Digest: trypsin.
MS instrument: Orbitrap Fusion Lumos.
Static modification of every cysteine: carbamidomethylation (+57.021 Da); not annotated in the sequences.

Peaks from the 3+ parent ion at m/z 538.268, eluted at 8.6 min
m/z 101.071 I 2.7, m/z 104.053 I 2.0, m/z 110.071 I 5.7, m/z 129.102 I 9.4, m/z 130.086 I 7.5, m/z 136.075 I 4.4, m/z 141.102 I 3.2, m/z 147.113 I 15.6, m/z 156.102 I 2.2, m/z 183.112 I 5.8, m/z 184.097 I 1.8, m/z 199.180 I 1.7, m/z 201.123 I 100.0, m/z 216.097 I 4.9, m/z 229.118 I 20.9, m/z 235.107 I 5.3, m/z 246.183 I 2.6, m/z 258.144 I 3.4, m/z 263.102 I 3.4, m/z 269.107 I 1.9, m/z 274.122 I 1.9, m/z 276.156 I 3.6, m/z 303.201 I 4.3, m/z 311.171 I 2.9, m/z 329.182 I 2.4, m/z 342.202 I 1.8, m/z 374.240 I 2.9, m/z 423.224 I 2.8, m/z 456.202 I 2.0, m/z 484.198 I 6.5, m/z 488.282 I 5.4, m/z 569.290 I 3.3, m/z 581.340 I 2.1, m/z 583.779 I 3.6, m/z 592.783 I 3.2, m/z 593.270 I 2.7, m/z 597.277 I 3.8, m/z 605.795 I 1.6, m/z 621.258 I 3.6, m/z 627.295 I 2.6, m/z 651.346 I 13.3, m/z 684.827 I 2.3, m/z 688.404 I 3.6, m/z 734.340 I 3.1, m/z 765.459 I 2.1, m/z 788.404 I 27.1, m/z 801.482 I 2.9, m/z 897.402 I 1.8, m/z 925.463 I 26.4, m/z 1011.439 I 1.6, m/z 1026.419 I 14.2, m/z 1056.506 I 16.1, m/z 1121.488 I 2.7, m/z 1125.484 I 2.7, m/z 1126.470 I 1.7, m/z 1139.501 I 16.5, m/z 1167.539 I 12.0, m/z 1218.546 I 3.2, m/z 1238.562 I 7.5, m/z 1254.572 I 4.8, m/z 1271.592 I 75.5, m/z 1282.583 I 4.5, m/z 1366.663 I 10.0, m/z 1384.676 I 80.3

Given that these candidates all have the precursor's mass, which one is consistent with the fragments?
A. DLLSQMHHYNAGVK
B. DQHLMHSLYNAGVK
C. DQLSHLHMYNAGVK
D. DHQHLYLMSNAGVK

Selected: A, DLLSQMHHYNAGVK.

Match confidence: 0.99
Matched peaks: 101.071 -> imm Q; 104.053 -> imm M; 110.071 -> imm H; 129.102 -> y1-H2O; 130.086 -> y1-NH3; 136.075 -> imm Y; 147.113 -> y1; 201.123 -> a2; 216.097 -> internal SQ; 229.118 -> b2; 246.183 -> y2; 269.107 -> internal MH; 303.201 -> y3; 311.171 -> internal LSQ-H2O; 329.182 -> internal LSQ; 342.202 -> b3; 374.240 -> y4; 484.198 -> internal SQMH; 488.282 -> y5; 592.783 -> y10²⁺; 627.295 -> y11-H2O²⁺; 651.346 -> y6; 788.404 -> y7; 925.463 -> y8; 1056.506 -> y9; 1167.539 -> y10-NH3; 1254.572 -> y11-NH3; 1271.592 -> y11; 1366.663 -> y12-H2O; 1384.676 -> y12